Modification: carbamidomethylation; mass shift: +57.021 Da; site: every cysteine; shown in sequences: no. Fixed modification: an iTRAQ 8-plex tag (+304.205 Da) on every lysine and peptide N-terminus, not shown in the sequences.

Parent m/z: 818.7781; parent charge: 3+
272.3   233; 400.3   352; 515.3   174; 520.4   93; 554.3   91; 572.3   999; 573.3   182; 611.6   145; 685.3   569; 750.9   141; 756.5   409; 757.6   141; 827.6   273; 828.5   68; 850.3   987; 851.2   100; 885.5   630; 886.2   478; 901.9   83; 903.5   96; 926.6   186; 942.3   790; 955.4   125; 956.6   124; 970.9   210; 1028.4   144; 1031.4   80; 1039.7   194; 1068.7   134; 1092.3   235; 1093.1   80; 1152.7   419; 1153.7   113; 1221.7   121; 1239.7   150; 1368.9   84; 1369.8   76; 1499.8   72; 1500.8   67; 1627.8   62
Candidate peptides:
1. ETYEVLLSFIQAALGDQPR [almost certain]
PTMs: only the fixed ones
Formula: C104[13C]7H176N27[15N]O34
Calculated monoisotopic mass: 2453.3109 Da
Share of listed intensity explained: 87%
Bond coverage: 13 of 18
Neutral mass: 2453.312 Da
Order not fixed by the main ion series: E1-V5, P18-R19
Interpreted peaks: 272.3 is y2, 400.3 is y3, 515.3 is y4, 520.4 is b6 2+, 554.3 is y5-H2O, 572.3 is y5, 573.3 is y5 isotope, 685.3 is b9-H2O 2+ or y6, 750.9 is b10 2+, 756.5 is y7, 757.6 is y7 isotope, 827.6 is y8, 828.5 is y8 isotope, 850.3 is b12 2+, 885.5 is b13 2+, 926.6 is b5, 942.3 is b14 2+, 970.9 is b15 2+, 1028.4 is b16 2+, 1039.7 is b6, 1068.7 is y10, 1092.3 is b17 2+, 1152.7 is b7, 1153.7 is b7 isotope, 1221.7 is b8-H2O, 1239.7 is b8, 1368.9 is b9-H2O, 1369.8 is b9-H2O isotope, 1499.8 is b10, 1500.8 is b10 isotope, 1627.8 is b11

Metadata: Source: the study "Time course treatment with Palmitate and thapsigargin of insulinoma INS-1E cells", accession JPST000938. Sample source (organism): Rattus rattus. Sample conditions: material: INS-1E insulinoma cells; strain: INS-1E. The protease here was trypsin. Mass spectrometer: LTQ Orbitrap Velos. Fragmentation method: CID. Low-resolution MS/MS; allow 0.5 m/z on fragment masses.